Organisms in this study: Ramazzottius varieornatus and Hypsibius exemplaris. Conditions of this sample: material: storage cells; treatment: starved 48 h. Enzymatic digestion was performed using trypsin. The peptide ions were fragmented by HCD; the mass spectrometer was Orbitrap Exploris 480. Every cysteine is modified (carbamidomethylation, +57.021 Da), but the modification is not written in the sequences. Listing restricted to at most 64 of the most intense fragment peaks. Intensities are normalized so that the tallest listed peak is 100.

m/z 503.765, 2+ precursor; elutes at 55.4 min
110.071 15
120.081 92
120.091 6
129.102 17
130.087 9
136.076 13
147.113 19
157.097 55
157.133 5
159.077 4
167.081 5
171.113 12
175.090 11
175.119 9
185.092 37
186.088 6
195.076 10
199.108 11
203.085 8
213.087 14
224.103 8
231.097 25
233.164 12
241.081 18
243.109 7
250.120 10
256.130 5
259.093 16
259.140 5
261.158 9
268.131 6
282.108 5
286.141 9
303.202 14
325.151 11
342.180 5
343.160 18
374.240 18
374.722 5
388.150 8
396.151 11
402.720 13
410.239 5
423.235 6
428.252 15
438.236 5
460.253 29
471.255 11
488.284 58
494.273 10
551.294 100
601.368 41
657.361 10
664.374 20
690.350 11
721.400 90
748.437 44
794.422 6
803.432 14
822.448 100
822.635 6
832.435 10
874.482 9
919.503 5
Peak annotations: y5 551.29, y8 822.45, Imm-F 120.08, y7 721.40, a2 157.10, b2 185.09, y9^2 460.25, y6 664.37, b4 343.16, y8-H2O^2 402.72, int(GI) 171.11, int(PT) 199.11, b4-H2O 325.15, y4 494.27, y1 175.12, b3 286.14, y3 423.24, b3-H2O 268.13, int(PTG) 256.13, b2-H2O 167.08, y2-NH3 259.14, b5-H2O 438.24, y9 919.50, int(TG) 159.08
Top candidate: SPTGIGAFTR
Assignment confidence: 90%
Competing matches: nothing close
Mods: none
Explained intensity: 55%
Bond coverage: 8 of 9
Organism: Ramazzottius varieornatus
Measured neutral mass: 1005.515 Da
Order not fixed by the main ion series: F8-T9